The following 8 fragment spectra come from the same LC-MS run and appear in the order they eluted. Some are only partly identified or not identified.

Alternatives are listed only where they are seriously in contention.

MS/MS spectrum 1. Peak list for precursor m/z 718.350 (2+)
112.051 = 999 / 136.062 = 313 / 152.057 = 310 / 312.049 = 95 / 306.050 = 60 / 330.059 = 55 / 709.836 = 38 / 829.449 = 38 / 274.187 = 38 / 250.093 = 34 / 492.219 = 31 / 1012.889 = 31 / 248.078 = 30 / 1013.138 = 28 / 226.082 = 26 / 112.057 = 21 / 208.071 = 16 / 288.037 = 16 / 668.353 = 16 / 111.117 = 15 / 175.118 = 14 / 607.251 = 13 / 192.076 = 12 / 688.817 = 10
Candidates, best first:
* RYGDDGKPSGEVR (0.90)
What each peak is: 175.118 is y1; 274.187 is y2; 492.219 is b4; 607.251 is b5; 709.836 is p-NH3^2; 829.449 is y8

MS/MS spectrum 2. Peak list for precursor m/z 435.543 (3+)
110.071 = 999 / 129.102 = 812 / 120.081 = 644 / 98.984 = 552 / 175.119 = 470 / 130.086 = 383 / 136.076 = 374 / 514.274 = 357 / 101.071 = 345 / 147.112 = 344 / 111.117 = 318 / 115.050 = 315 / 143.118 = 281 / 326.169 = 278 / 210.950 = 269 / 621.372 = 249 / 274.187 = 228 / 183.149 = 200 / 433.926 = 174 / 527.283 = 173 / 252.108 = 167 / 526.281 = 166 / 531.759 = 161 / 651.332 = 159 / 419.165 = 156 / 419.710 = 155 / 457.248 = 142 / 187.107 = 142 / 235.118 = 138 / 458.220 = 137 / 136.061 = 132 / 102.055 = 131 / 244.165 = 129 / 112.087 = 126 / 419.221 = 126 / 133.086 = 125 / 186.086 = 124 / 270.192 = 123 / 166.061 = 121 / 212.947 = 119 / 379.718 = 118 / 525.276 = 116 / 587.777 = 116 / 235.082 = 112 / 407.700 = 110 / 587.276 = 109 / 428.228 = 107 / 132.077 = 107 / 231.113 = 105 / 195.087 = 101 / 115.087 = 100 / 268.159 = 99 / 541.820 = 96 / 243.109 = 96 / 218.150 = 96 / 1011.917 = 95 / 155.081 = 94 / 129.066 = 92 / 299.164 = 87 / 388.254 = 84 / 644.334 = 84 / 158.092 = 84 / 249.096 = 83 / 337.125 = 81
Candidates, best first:
* GGQFTYHGPGQR (0.99)
What each peak is: 101.071 is imm(Q); 110.071 is imm(H); 112.087 is imm(R-NH3); 115.050 is b2; 120.081 is imm(F); 136.076 is imm(Y); 158.092 is y1-NH3; 175.119 is y1; 243.109 is b3; 326.169 is y6^2; 407.700 is y7^2; 457.248 is y4; 458.220 is y8^2; 514.274 is y5; 531.759 is y9^2; 587.276 is y10-NH3^2; 587.777 is y10-NH3^2 M+1; 651.332 is y6

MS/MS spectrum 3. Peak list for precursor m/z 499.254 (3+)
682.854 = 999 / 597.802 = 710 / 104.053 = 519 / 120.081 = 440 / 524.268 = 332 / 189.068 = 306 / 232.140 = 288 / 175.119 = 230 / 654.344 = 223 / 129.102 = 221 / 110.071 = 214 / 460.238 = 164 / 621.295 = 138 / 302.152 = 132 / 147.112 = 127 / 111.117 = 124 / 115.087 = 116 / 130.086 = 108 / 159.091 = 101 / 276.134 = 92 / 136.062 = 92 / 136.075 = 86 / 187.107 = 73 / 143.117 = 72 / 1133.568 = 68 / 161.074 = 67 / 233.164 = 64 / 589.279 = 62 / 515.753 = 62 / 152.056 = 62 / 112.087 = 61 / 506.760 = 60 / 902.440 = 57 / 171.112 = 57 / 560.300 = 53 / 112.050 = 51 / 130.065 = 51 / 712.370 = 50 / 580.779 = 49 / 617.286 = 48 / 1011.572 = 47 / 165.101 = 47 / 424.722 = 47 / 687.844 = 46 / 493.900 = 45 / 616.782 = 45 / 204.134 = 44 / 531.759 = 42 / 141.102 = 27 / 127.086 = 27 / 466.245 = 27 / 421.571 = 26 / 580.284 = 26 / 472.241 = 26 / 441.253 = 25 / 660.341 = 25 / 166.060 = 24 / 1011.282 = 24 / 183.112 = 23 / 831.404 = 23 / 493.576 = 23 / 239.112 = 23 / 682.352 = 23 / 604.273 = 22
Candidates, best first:
* MGLFQAARPYEGR (0.99)
What each peak is: 104.053 is imm(M); 112.087 is imm(R-NH3); 120.081 is imm(F); 136.075 is imm(Y); 143.117 is int. GL-CO; 161.074 is a2; 171.112 is int. GL; 175.119 is y1; 189.068 is b2; 232.140 is y2; 276.134 is int. FQ; 302.152 is b3; 424.722 is y7^2; 460.238 is y8^2; 493.576 is p-NH3^3; 515.753 is y9-NH3^2; 524.268 is y9^2; 597.802 is y10^2; 604.273 is y5-NH3; 621.295 is y5; 654.344 is y11^2; 682.854 is y12^2; 831.404 is y7-NH3; 902.440 is y8-NH3

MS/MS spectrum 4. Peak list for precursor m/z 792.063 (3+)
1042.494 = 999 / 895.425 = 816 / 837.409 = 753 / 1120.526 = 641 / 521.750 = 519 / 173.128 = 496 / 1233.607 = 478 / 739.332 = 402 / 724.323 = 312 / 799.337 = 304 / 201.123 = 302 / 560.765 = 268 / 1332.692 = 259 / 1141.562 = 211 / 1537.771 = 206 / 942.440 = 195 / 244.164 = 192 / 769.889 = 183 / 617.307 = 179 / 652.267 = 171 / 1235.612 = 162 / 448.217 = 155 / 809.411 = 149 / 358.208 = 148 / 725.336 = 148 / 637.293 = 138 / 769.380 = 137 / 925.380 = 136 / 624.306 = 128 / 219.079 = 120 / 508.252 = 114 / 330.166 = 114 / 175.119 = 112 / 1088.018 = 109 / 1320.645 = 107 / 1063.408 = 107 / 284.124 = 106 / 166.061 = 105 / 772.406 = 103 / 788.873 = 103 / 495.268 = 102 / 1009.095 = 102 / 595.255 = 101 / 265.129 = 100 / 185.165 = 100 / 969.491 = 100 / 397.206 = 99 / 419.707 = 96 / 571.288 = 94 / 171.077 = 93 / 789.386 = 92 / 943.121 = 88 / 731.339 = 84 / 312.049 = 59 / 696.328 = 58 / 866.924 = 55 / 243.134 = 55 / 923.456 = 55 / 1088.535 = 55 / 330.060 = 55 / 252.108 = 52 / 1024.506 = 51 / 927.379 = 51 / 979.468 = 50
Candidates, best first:
* SLEAEGHIPGELVFGVDEHNPK (0.99)
What each peak is: 173.128 is a2; 201.123 is b2; 243.134 is int. LE; 244.164 is y2; 252.108 is int. HN; 284.124 is int. PGE; 330.166 is b3; 358.208 is y3; 397.206 is int. IPGE; 419.707 is y7^2; 448.217 is y8^2; 495.268 is y4; 521.750 is y9^2; 560.765 is b11^2; 571.288 is y10^2; 617.307 is b12^2; 624.306 is y5; 696.328 is a7; 724.323 is b7; 739.332 is y6; 769.380 is y14^2; 809.411 is b16-H2O^2; 837.409 is b8; 866.924 is b17-H2O^2; 895.425 is y8; 1042.494 is y9; 1120.526 is b11; 1141.562 is y10; 1233.607 is b12; 1332.692 is b13; 1537.771 is y14

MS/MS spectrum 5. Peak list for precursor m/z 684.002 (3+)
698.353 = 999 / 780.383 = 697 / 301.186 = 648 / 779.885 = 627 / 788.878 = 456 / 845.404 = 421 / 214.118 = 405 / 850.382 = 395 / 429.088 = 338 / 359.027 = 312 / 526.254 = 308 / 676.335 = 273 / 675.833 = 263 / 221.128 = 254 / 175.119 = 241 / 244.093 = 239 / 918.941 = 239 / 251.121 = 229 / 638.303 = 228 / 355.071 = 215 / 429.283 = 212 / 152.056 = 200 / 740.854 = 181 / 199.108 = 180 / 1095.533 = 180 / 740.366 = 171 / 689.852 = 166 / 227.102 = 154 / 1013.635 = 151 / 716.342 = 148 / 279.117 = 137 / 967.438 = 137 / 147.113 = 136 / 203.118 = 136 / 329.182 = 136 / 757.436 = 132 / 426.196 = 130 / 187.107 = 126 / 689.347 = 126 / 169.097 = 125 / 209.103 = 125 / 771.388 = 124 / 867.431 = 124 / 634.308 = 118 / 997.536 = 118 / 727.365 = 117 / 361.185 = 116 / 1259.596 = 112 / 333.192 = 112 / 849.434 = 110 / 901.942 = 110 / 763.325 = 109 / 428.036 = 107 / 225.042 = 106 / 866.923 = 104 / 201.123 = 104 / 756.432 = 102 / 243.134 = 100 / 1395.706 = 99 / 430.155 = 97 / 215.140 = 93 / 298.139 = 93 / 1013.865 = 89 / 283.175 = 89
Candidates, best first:
* GGVFMYPWDAREPDKPGK (0.90)
What each peak is: 147.113 is y1; 187.107 is y2-NH3; 214.118 is b3; 283.175 is y3-H2O; 301.186 is y3; 333.192 is a4; 361.185 is b4; 429.283 is y4; 689.347 is y12-H2O^2; 689.852 is y12-H2O^2 M+1; 698.353 is y12^2; 779.885 is y13^2; 780.383 is y13^2 M+1; 845.404 is y14^2; 918.941 is y15^2; 997.536 is y9; 1095.533 is y10-NH3; 1395.706 is y12

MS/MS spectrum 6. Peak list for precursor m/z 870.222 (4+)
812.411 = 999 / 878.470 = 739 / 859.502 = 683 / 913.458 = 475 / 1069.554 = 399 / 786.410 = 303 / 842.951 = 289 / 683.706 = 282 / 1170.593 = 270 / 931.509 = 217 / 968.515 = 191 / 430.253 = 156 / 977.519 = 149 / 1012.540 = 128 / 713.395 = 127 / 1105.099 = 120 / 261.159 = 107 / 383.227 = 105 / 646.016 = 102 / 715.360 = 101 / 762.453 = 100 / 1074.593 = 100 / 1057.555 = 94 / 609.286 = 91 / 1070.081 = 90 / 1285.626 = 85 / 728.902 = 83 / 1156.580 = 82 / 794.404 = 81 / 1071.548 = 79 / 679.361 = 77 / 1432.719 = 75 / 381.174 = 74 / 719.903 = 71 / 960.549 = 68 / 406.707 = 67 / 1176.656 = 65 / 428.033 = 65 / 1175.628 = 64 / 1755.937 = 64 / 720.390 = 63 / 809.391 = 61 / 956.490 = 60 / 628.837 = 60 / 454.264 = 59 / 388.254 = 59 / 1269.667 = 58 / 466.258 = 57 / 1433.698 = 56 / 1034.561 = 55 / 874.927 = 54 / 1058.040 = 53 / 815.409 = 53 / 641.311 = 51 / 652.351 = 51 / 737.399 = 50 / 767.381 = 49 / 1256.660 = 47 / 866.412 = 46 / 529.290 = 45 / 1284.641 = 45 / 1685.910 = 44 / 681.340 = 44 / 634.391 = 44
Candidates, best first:
* GAAPHERVLPLDTVDIAPTIAAVTGVTPPADIDGK (0.90)
What each peak is: 381.174 is int. PPAD; 383.227 is int. IAPT; 406.707 is y8^2; 454.264 is int. PTIAA; 466.258 is b9^2; 609.286 is int. PPADID; 628.837 is b12^2; 641.311 is int. PLDTVD; 679.361 is b13^2; 713.395 is b21^3; 715.360 is y7; 719.903 is b14-H2O^2; 720.390 is b14-NH3^2; 728.902 is b14^2; 786.410 is b15^2; 794.404 is y8-H2O; 812.411 is y8; 842.951 is b16^2; 878.470 is b17^2; 913.458 is y9; 931.509 is b9; 968.515 is b19-H2O^2; 977.519 is b19^2; 1012.540 is y10; 1069.554 is y11; 1105.099 is b22^2; 1170.593 is y12; 1256.660 is b12; 1269.667 is y13; 1755.937 is b17
Likely also present: FLSQPFHVAEQFTNTPGAFVQLK, 3+, precursor 869.45. Ions: 261.159 is b2; 388.254 is y3; 634.391 is y5; 762.453 is y7; 859.502 is y8; 956.490 is b8; 960.549 is y9; 1074.593 is y10; 1156.580 is b10; 1284.641 is b11

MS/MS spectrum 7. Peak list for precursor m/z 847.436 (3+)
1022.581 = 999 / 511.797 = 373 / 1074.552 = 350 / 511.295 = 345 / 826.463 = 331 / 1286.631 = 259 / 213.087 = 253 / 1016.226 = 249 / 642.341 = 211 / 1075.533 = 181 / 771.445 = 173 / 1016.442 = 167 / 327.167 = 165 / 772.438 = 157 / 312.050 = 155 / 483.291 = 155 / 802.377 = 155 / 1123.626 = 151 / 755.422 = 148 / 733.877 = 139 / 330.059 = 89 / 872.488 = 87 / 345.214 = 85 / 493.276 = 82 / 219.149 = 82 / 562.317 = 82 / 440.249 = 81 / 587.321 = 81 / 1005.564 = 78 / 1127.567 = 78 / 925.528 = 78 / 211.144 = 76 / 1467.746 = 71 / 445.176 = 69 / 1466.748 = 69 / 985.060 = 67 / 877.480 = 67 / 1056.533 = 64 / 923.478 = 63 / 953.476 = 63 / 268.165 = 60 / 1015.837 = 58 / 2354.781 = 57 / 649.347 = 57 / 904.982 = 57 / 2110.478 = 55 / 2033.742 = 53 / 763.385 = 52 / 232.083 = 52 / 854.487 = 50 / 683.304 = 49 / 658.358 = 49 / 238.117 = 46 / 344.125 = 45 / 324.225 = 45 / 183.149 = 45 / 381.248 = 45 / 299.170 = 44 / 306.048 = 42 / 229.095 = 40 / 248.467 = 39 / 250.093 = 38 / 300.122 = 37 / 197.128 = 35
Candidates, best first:
* APGTAIFLTSDPDMTPVALMHNLK (0.98)
What each peak is: 197.128 is int. PV; 213.087 is int. DP; 268.165 is int. PVA; 299.170 is a4; 327.167 is b4; 381.248 is int. PVAL; 440.249 is int. PGTAI; 445.176 is int. PDMT; 483.291 is a6; 493.276 is b6-H2O; 511.295 is b6; 511.797 is y9^2; 562.317 is y10^2; 587.321 is int. PGTAIF; 642.341 is y5; 649.347 is int. PVALMH; 658.358 is b7; 733.877 is y13^2; 755.422 is y6; 771.445 is b8; 826.463 is y7; 854.487 is b9-H2O; 872.488 is b9; 925.528 is y8; 1005.564 is y9-NH3; 1022.581 is y9; 1056.533 is b11-H2O; 1074.552 is b11; 1123.626 is y10; 1286.631 is b13; 1466.748 is y13; 1467.746 is y13 M+1

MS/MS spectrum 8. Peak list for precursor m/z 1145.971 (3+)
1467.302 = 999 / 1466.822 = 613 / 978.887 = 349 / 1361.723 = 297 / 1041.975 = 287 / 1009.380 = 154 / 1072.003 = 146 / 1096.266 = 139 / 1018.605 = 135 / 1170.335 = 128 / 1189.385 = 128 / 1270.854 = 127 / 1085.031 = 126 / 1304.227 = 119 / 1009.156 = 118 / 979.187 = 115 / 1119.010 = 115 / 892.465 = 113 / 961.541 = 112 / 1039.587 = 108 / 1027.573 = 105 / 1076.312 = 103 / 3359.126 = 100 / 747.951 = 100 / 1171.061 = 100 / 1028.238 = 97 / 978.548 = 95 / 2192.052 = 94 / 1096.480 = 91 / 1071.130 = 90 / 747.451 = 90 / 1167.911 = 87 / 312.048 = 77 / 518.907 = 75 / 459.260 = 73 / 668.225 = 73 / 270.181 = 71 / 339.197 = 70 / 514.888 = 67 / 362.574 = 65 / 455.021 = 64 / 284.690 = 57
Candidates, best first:
* LVGSFPIDESDQILLVTDQGQLIRVPVSQIR (0.60)
What each peak is: 270.181 is b3; 747.451 is y13^2; 747.951 is y13^2 M+1; 1304.227 is y23^2; 1466.822 is y26^2; 1467.302 is b27^2

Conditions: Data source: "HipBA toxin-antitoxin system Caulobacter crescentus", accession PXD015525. Biological source: Caulobacter vibrioides NA1000. The study examines three hipBA toxin-antitoxin modules in Caulobacter crescentus and their role in antibiotic persistence and phosphorylation of aminoacyl-tRNA synthetases. These runs are an initial phosphoproteome of unstressed wild-type NA1000 in exponential growth, analysed as strong cation exchange fractions enriched for phosphopeptides. Proteins were subjected to digestion with trypsin. The instrument in this experiment was Q Exactive; ions were fragmented by HCD.